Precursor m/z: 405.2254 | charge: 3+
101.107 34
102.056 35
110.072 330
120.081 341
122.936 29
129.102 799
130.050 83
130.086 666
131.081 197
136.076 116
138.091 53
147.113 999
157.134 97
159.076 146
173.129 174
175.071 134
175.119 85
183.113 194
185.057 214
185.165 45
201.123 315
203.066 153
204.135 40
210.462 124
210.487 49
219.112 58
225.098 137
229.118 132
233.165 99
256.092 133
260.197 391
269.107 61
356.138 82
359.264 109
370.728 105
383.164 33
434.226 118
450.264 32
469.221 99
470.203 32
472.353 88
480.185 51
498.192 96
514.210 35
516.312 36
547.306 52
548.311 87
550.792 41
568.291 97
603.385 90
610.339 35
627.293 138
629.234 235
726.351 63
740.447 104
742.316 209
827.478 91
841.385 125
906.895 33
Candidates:
#1 IDSASHMIVLK (0.99)
Formula: C53H92N14O16S
Calculated monoisotopic mass: 1212.6536 Da
Explained intensity: 66%
Protein: Arginine repressor (argR, P17893)
Taxon: Bacillus subtilis
Neutral mass: 1212.654 Da
Peaks accounted for: 147.113: y1, 129.102: y1-H2O, 130.086: y1-NH3, 260.197: y2, 110.072: Imm-H, 201.123: a2, 185.057: int(DS-H2O), 742.316: b7, 131.081: int(SA-CO), 203.066: int(DS), 159.076: int(SA), 225.098: int(SH), 175.071: int(DS-CO), 229.118: b2, 359.264: y3, 370.728: y6 2+, 740.447: y6, 469.221: int(SHMI), 827.478: y7, 603.385: y5, 472.353: y4, 356.138: int(SHM), 269.107: int(HM), 550.792: y10 2+, 101.107: Imm-K, 383.164: int(SASH)

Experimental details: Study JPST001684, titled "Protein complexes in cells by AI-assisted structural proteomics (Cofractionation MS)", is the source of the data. This one is from Bacillus subtilis subsp. subtilis str. 168. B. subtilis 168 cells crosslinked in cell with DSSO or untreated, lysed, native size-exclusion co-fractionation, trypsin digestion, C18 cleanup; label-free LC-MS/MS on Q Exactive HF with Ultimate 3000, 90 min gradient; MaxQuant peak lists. Sample conditions: strain: 168. The protease here was trypsin.